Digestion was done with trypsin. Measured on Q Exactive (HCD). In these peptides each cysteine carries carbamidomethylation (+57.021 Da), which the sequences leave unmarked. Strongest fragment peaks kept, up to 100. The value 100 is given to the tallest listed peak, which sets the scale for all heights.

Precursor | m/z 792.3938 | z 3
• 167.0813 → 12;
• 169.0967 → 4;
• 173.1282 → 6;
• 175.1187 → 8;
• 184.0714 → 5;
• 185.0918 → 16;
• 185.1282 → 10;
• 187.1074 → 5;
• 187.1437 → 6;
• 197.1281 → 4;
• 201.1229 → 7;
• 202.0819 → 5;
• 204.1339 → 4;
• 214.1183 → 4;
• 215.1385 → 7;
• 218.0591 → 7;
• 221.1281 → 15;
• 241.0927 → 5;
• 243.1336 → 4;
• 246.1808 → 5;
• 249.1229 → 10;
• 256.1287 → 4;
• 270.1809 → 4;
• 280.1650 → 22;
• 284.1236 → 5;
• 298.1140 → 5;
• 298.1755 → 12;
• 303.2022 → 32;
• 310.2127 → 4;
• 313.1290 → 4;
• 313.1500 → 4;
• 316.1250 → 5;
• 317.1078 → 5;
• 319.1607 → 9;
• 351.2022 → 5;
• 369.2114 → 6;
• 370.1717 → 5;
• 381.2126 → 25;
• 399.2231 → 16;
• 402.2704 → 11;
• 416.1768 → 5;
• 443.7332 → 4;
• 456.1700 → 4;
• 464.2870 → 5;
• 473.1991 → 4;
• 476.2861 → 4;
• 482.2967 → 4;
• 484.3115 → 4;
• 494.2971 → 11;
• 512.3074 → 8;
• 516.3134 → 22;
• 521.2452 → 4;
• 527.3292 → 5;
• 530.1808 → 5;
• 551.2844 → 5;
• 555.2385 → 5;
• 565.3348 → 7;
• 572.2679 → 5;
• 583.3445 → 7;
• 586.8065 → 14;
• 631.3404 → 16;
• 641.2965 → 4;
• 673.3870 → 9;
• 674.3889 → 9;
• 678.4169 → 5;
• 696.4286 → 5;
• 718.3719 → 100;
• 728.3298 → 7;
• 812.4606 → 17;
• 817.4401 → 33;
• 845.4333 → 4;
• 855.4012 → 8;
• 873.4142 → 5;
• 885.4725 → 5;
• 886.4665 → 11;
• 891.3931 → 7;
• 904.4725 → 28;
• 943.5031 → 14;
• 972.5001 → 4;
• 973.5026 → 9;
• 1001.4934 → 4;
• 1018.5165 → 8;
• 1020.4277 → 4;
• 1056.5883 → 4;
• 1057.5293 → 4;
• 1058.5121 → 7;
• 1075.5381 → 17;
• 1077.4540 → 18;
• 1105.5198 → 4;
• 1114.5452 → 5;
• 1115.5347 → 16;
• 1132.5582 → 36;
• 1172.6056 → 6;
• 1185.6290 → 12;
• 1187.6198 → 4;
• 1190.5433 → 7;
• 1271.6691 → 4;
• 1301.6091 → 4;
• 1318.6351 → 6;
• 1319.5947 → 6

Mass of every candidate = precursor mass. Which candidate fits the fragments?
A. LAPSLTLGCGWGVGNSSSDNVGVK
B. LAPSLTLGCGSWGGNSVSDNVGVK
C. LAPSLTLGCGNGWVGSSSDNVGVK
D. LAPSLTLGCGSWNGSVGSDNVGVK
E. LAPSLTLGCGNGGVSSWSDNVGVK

B, peptide LAPSLTLGCGSWGGNSVSDNVGVK. Looking at matched b and y ions, we get 11 for A, 18 for B, 11 for C, 15 for D and 11 for E.

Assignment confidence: 99%
Peaks accounted for: 167.08 [internal PS-H2O] | 169.10 [internal AP] | 173.13 [internal SL-CO] | 184.07 [internal NS-H2O] | 185.09 [internal PS] | 185.13 [b_2] | 187.11 [internal SV] | 187.14 [internal LT-CO] | 197.13 [internal LT-H2O] | 201.12 [internal SL] | 202.08 [internal NS] | 214.12 [internal NV] | 215.14 [internal LT] | 218.06 [internal GC] | 246.18 [y_2] | 256.13 [internal APS] | 280.17 [internal PSL-H2O] | 298.18 [internal PSL] | 303.20 [y_3] | 316.13 [internal GGNS] | 317.11 [internal SDN] | 351.20 [b_4-H2O] | 369.21 [b_4] | 399.22 [internal PSLT] | 402.27 [y_4] | 416.18 [internal VSDN] | 443.73 [y_9-H2O(2+)] | 464.29 [b_5-H2O] | 482.30 [b_5] | 512.31 [internal PSLTL] | 516.31 [y_5] | 565.33 [b_6-H2O] | 583.34 [b_6] | 631.34 [y_6] | 678.42 [b_7-H2O] | 696.43 [b_7] | 718.37 [y_7] | 817.44 [y_8] | 886.47 [y_9-H2O] | 904.47 [y_9] | 1001.49 [y_10-NH3] | 1018.52 [y_10] | 1057.53 [b_11] | 1058.51 [y_11-NH3] | 1075.54 [y_11] | 1114.55 [y_12-H2O] | 1115.53 [y_12-NH3] | 1132.56 [y_12] | 1301.61 [y_13-NH3] | 1318.64 [y_13]